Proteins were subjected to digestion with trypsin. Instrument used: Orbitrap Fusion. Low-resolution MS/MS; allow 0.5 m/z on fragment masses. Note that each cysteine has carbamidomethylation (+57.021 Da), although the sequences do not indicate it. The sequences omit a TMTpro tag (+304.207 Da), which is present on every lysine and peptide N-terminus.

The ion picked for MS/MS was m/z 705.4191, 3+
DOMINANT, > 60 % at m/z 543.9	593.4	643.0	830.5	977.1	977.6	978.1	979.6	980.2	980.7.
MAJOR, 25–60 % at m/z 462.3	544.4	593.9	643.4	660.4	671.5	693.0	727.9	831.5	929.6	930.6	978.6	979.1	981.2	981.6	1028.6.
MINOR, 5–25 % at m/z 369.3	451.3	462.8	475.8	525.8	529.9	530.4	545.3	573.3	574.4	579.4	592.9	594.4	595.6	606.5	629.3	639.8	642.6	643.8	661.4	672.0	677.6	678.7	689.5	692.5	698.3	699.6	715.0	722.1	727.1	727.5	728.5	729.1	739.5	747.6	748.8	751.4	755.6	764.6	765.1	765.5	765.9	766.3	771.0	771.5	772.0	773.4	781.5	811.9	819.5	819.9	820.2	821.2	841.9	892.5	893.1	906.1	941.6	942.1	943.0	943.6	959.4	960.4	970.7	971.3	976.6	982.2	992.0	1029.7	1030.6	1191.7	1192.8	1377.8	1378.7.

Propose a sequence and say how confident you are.
KWYVVGLSGNAVGR
Confidence in the match: 99%

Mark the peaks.
b1++ 369.3
b2++ 462.3
b3++ 543.9
y6+ 573.3
b4++ 593.4
b5++ 643.0
y7+ 660.4
y7+ iso1 661.4
b6++ 671.5
y13++ 689.5
prec-H2O+++ 699.6
b7++ 727.9
b8++ 771.5
y8+ 773.4
y9+ 830.5
y9+ iso1 831.5
b11++ 892.5
y10+ 929.6
y10+ iso1 930.6
b12++ 942.1
b13++ 970.7
y11+ 1028.6
y11+ iso1 1029.7
y12+ 1191.7
y12+ iso1 1192.8
y13+ 1377.8
y13+ iso1 1378.7

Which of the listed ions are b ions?
b1, b2, b3, b4, b5, b6, b7, b8, b11, b12 and b13.

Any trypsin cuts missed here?
Cleavage did not occur after K1; the total is 1.

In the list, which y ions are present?
y6, y7, y8, y9, y10, y11, y12 and y13.